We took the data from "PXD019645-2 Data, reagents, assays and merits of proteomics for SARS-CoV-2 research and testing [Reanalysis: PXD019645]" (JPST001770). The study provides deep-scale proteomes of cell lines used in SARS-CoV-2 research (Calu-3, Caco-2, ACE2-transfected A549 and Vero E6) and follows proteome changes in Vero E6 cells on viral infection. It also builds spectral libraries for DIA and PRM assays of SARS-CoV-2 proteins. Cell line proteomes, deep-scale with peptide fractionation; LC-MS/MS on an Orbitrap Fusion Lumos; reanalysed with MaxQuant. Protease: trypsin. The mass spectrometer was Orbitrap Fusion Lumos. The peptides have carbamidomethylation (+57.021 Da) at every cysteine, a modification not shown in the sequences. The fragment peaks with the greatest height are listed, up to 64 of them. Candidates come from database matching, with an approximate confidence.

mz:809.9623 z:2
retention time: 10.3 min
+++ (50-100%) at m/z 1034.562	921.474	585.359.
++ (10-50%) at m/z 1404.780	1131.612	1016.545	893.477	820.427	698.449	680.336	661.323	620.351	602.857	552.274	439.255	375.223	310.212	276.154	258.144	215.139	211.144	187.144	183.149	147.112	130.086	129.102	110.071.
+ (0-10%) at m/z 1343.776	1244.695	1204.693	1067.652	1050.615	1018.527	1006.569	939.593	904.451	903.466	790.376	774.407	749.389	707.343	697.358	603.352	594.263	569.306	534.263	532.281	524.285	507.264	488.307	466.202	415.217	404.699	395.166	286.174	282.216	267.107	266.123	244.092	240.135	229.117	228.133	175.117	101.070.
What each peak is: 147.11 y1, 276.15 y2, 375.22 y3, 488.31 y4, 585.36 y5, 698.45 y6, 939.59 y8, 1067.65 y9, 1204.69 y10, 602.86 y10 2+, 1404.78 y12, 215.14 b2, 286.17 b3, 415.22 b4, 552.27 b5, 680.34 b6, 404.70 b7 2+, 921.47 b8, 1034.56 b9, 1131.61 b10, 1244.70 b11, 1343.78 b12, 129.10 y1-H2O, 130.09 y1-NH3, 258.14 y2-H2O, 1050.62 y9-NH3, 534.26 b5-H2O, 790.38 b7-H2O, 903.47 b8-H2O, 904.45 b8-NH3, 1016.55 b9-H2O, 187.14 a2, 524.29 a5, 893.48 a8, 1006.57 a9, 183.15 internal IP-CO, 211.14 internal IP, 229.12 internal VE, 266.12 internal HQ, 267.11 internal EH, 310.21 internal PLV, 395.17 internal EHQ, 439.26 internal PLVE, 466.20 internal AEHQ, 507.26 internal HQQL, 101.07 Q immonium, 110.07 H immonium
Best candidate: TLAEHQQLIPLVEK (firm)
Elemental formula: C73H123N19O22 | Calculated mass: 1617.9090 Da | Mass error: +0.6 ppm | Matched intensity: 87% | Bond coverage: 12 of 13 | Measured neutral mass: 1617.910 Da